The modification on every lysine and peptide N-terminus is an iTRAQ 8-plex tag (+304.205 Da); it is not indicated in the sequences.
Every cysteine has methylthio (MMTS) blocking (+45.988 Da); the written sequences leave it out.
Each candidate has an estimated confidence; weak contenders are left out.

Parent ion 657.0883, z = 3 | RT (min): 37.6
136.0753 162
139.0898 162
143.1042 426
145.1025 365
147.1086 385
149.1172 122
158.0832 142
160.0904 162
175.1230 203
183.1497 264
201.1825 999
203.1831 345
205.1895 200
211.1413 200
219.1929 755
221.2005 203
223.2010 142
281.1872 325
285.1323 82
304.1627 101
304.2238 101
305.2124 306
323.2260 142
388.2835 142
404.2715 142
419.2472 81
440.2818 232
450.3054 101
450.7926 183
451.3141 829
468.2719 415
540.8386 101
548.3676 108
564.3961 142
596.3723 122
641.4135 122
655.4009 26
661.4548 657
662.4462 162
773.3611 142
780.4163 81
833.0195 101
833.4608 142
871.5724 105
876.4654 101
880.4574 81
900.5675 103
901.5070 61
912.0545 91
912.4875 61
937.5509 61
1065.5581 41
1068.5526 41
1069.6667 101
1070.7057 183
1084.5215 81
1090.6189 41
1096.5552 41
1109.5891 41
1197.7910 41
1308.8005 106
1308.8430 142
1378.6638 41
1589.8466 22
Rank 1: YKPTPIPIK 0.95
Precursor error: -5.5 ppm; Bond coverage: 5 of 8; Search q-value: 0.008; Taxon: Homo sapiens; Order taken from the database: P3-I6
Peak identities:
136.0753: Y immonium
305.2124: whole tag
440.2818: a1
450.7926: b2++
451.3141: y1
468.2719: b1
564.3961: y2
661.4548: y3
900.5675: b2
1308.8005: b6

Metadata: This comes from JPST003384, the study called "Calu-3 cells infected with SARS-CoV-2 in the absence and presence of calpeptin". The analysed material came from Homo sapiens. Proteolytic enzyme: trypsin. MS instrument: TripleTOF 5600.